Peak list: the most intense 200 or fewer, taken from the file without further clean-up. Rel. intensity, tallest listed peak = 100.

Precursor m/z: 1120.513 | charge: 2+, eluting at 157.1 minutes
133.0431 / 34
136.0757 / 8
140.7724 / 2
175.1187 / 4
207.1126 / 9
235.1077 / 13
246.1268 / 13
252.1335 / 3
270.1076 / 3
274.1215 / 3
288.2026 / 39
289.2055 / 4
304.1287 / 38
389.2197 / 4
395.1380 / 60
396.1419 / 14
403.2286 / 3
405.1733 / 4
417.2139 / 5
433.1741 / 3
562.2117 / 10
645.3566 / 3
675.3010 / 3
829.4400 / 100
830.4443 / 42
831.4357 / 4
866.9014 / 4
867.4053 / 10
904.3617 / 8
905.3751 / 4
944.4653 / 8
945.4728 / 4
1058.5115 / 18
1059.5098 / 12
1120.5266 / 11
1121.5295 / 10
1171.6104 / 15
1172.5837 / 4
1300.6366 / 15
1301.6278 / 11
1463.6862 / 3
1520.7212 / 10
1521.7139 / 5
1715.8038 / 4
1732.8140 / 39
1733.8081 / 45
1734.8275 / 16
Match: AYC[Carbamidomethyl]LPDGYEINDPSLEDIR
P(correct): 99%
Molecular formula: C97H146N24O35S
Share of listed intensity explained: 77%
Stretches of unproven order: A1-Y2, P5-D6, G7-Y8, E9-I10, P13-S14, L15-E16
Identified fragments:
| m/z | ion |
|---|---|
| 175.1187 | y1 |
| 288.2026 | y2 |
| 403.2286 | y3 |
| 645.3566 | y5 |
| 829.4400 | y7 |
| 944.4653 | y8 |
| 1058.5115 | y9 |
| 1300.6366 | y11 |
| 1520.7212 | y13 |
| 1732.8140 | y15 |
| 866.9014 | y15(2+) |
| 235.1077 | b2 |
| 395.1380 | b3 |
| 207.1126 | a2 |
| 246.1268 | C[Carbamidomethyl]L-CO internal |
| 270.1076 | PDG internal |
| 274.1215 | C[Carbamidomethyl]L internal |
| 433.1741 | PDGY internal |
| 562.2117 | PDGYE internal |
| 675.3010 | PDGYEI internal |
| 133.0431 | imm. C(cam) |
| 136.0757 | imm. Y |
| 289.2055 | y2 M+1 |
| 396.1419 | b3 M+1 |
| 830.4443 | y7 M+1 |
| 945.4728 | y8 M+1 |
| 1059.5098 | y9 M+1 |
| 1521.7139 | y13 M+1 |
| 1733.8081 | y15 M+1 |

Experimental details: Enzyme: trypsin. Instrument: Q Exactive.